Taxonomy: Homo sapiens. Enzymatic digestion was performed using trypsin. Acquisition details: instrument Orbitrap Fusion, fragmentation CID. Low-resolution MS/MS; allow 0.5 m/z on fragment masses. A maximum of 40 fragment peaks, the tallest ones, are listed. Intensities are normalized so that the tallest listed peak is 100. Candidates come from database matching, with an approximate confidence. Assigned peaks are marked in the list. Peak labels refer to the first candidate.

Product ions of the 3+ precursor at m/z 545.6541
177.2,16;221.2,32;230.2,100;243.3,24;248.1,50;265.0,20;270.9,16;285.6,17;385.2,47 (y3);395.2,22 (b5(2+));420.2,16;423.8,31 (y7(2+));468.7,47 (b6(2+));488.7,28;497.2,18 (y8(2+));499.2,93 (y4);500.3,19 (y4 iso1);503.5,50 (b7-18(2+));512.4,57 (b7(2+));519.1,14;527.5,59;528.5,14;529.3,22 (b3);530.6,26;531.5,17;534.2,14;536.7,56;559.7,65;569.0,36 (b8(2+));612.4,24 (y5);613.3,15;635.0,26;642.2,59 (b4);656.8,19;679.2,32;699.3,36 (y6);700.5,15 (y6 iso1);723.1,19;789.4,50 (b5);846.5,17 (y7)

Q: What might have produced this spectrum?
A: (+229.16)-DLALFFSLNPIR, 0.99